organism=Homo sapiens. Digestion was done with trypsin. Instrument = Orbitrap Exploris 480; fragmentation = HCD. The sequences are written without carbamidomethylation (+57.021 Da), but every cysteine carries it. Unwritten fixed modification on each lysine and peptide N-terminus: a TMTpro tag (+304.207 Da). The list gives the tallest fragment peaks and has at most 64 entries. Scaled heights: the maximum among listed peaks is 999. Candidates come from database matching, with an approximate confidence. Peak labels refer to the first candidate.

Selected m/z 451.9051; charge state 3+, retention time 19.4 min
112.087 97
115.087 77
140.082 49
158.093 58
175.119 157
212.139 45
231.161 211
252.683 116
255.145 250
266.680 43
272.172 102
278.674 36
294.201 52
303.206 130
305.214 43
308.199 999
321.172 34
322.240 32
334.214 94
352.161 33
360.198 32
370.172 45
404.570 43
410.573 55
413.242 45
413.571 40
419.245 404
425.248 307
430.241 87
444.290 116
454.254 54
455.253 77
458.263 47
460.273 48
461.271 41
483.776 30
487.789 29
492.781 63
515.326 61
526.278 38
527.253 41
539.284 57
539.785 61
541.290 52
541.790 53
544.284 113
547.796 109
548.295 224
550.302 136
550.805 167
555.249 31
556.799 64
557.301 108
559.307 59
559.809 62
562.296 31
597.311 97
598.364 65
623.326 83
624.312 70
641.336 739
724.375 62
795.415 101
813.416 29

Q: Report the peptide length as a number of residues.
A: Peptide length = 9 residues.

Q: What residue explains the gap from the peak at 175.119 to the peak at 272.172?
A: For a gap of 97.053, the match is proline (P), with residue mass 97.053.

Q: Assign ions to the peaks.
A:
112.087 imm. R-NH3
158.093 y1-NH3
175.119 y1
231.161 b1^2
255.145 y2-NH3
266.680 b2^2
272.172 y2
305.214 whole tag
308.199 b3-H3PO4^2
321.172 y6^2
370.172 int PNGT
419.245 parent-H3PO4^3
430.241 y4
492.781 b7-H3PO4^2
515.326 b2-NH3
526.278 y5-H2O
527.253 y5-NH3
544.284 y5
623.326 y6-H2O
624.312 y6-NH3
641.336 y6
724.375 y7-H3PO4
795.415 y8-H3PO4

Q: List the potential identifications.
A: RAT[Phospho]PNGTPR (99%)

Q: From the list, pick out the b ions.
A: b1 and b2.

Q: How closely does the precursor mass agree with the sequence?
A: Referenced to the computed m/z of 451.9035, the error is +3.6 ppm.